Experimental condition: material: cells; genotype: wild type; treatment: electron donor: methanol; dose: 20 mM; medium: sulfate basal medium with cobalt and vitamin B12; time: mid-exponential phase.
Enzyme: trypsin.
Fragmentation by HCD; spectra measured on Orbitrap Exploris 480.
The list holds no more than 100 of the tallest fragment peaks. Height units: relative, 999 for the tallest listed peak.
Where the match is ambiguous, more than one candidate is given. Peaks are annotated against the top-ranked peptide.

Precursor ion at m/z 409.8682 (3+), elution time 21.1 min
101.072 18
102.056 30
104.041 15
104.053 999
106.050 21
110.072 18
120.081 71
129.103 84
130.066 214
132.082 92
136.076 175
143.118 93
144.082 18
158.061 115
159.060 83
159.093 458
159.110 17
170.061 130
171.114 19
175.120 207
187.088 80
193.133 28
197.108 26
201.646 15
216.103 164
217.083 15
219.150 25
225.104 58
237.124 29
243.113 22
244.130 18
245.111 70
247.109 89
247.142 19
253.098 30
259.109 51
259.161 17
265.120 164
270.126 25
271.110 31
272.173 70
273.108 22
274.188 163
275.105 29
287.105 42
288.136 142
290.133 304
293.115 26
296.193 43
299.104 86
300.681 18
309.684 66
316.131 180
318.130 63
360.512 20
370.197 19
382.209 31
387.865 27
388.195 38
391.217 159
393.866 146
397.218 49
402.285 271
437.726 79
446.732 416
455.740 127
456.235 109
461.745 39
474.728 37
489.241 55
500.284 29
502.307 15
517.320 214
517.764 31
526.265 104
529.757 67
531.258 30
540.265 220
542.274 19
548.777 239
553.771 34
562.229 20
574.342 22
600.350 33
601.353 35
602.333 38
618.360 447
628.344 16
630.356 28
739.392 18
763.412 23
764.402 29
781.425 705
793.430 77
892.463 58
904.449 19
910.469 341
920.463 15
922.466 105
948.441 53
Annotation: [(102.056, "immonium E"), (104.053, "immonium M"), (136.076, "immonium Y"), (159.093, "immonium W"), (175.120, "y1"), (193.133, "y3-NH3^2+"), (201.646, "y3^2+"), (217.083, "int. TD"), (237.124, "int. YT-CO"), (244.130, "int. DK"), (247.109, "int. YT-H2O"), (259.161, "y4^2+"), (265.120, "int. YT"), (274.188, "y2"), (275.105, "int. EY-H2O"), (288.136, "int. WE-CO"), (290.133, "a2"), (293.115, "int. EY"), (300.681, "y5-H2O^2+"), (309.684, "y5^2+"), (316.131, "int. WE"), (318.130, "b2"), (382.209, "y6-H2O^2+"), (391.217, "y6^2+"), (402.285, "y3"), (446.732, "y7-H2O^2+"), (455.740, "y7^2+"), (500.284, "y4-NH3"), (540.265, "y8-NH3^2+"), (548.777, "y8^2+"), (600.350, "y5-H2O"), (618.360, "y5"), (763.412, "y6-H2O"), (764.402, "y6-NH3"), (781.425, "y6"), (892.463, "y7-H2O"), (910.469, "y7")]
Peptide: MWEYTDKVR
P(correct): 99%
Lower-ranked matches: none
Calculated mass: 1226.5754 Da | Intensity explained: 65% | Bonds covered: 8 of 8 | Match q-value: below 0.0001 | Measured neutral mass: 1226.583 Da | Order taken from the database: none